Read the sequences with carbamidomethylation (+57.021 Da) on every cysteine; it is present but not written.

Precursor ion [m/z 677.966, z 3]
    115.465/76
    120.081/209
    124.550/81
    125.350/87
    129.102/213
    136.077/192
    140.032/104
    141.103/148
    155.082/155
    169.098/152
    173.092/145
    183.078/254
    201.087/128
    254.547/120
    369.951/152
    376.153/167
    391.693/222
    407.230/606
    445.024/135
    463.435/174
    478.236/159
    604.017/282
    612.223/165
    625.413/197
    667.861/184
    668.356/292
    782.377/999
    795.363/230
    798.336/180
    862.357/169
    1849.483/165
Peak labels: y1-H2O (129.102); imm Y (136.077); a2 (173.092); b2-H2O (183.078); b2 (201.087); PYD internal (376.153); y6 2+ (391.693); y3 (407.230); y6 (782.377)
Best candidate: EAEAM[+15.9949]KATEDGTPYDPYK (0.60)
Neutral mass: 2030.876 Da

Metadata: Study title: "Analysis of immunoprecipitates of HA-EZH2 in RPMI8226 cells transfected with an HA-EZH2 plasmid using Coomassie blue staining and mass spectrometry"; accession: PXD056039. The analysed material came from Homo sapiens. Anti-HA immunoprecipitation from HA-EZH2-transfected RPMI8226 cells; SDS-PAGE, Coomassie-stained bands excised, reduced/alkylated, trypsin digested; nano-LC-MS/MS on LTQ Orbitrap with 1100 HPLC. The sample: strain: RPMI8226; material: myeloma cell line immunoprecipitate; genotype: transfected with HA-EZH2 plasmid; treatment: anti-HA immunoprecipitation (bait HA-EZH2); extract: anti-HA immunoprecipitate, SDS-PAGE gel band, trypsin digest. Proteins were subjected to digestion with trypsin. The mass spectrometer used was LTQ Orbitrap, with HCD as the fragmentation method.